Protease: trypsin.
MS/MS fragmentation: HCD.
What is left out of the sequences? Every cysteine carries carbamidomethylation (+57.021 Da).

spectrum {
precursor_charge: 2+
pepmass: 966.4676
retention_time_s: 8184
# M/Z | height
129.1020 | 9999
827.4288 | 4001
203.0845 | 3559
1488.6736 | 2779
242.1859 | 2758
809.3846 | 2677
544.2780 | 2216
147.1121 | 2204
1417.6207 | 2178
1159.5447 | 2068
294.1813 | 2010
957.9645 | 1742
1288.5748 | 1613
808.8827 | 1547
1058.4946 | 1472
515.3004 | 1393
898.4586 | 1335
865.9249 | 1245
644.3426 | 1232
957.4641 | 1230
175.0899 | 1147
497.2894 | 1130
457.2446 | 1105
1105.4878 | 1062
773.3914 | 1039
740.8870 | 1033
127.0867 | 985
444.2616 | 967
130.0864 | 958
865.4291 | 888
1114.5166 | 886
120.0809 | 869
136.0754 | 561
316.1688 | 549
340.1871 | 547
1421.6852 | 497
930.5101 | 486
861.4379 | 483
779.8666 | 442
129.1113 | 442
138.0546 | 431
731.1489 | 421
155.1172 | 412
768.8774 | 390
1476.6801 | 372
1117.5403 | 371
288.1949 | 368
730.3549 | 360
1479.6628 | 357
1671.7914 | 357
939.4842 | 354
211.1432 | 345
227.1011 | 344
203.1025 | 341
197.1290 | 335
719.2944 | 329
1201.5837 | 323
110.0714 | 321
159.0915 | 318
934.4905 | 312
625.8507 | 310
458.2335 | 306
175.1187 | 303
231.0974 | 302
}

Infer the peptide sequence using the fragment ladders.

Precursor: m/z 966.4676; charge: 2+; neutral mass: 1930.921 Da.

y ions read from the C-terminal end; the starting point is water plus a proton (19.018):
y1 147.1121: +128.0943 = K
y2 294.1813: +147.0692 = F
y3 457.2446: +163.0633 = Y
y4 544.2780: +87.0334 = S
y? 827.4288: +283.1508 = maybe P + W; order not shown
y? 898.4586: +71.0298 = A
y? 1058.4946: +160.0360 = C(+57.02)
y? 1159.5447: +101.0501 = T
y? 1288.5748: +129.0301 = E
y? 1417.6207: +129.0459 = E
y? 1488.6736: +71.0529 = A
Final y -> MH+: 443.25 = a stretch of undetermined residues

b ladder from the N-terminus, baseline proton = 1.007:
b2 203.0845: +202.0772 = maybe A + M, or D + S, or T + T; order not shown
b3 316.1688: +113.0843 = L/I
b4 444.2616: +128.0928 = K
b5 515.3004: +71.0388 = A
b6 644.3426: +129.0422 = E
b7 773.3914: +129.0488 = E
b? 1105.4878: +332.0964 = a stretch of undetermined residues

From these steps alone: [gap 202.0772]LKAEETCA[gap 283.1508]SYFK. Mass does not tell L from I, so L stands for either.

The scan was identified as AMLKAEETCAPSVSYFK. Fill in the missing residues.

202.0772: AM, 202.078 by calculation
283.1508: PSV, 283.153 by calculation
Peptide mass: 1930.917 Da (calculated).

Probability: 99%
Peak identities: 120.08 [F immonium]; 129.10 [y1-H2O]; 130.09 [y1-NH3]; 136.08 [Y immonium]; 147.11 [y1]; 175.09 [a2]; 203.08 [b2]; 203.10 [int(ET-CO)]; 231.10 [int(ET)]; 242.19 [int(LK)]; 294.18 [y2]; 316.17 [b3]; 444.26 [b4]; 457.24 [y3]; 497.29 [b5-H2O]; 515.30 [b5]; 544.28 [y4]; 644.34 [b6]; 773.39 [b7]; 808.88 [y14 2+]; 809.38 [y14 2+ isotope]; 827.43 [y7]; 865.43 [y15 2+]; 865.92 [y15 2+ isotope]; 898.46 [y8]; 957.46 [p-H2O 2+]; 957.96 [p-NH3 2+]; 1058.49 [y9]; 1105.49 [b10]; 1159.54 [y10]; 1288.57 [y11]; 1417.62 [y12]; 1488.67 [y13]